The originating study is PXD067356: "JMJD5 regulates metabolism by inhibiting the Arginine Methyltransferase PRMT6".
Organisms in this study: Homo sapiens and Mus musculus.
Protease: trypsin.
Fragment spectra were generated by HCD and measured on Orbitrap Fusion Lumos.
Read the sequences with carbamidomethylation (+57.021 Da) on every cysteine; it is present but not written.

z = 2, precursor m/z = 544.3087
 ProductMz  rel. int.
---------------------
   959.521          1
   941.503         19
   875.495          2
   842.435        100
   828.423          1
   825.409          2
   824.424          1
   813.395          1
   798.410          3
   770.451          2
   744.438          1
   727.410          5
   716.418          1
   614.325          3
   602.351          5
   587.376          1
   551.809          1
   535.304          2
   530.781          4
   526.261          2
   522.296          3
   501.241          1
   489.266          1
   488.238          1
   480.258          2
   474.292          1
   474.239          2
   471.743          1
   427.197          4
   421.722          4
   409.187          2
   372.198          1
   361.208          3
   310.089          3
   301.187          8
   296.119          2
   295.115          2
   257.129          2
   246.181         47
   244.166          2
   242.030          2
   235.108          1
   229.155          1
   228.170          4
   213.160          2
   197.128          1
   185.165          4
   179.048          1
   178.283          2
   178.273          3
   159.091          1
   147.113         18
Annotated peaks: 147.11 is y1 +K; 246.18 is y2 +V; 361.21 is y3 +D; 474.29 is y4 +L; 587.38 is y5 +L; 716.42 is y6 +E; 372.20 is b3 +TNR; 501.24 is b4 +E; 614.33 is b5 +L; 727.41 is b6 +L; 842.44 is b7 +D; 421.72 is b7²⁺; 941.50 is b8 +V; 228.17 is y2-H2O; 229.16 is y2-NH3; 824.42 is b7-H2O; 825.41 is b7-NH3; 535.30 is precursor-H2O²⁺
Candidate: TNRELLDVK
Estimated probability: 0.99
PTMs: none | Monoisotopic mass: 1086.6033 Da | Precursor mass error: -0.4 ppm | Backbone bonds with an ion: 6 of 8 | Taxon: Homo sapiens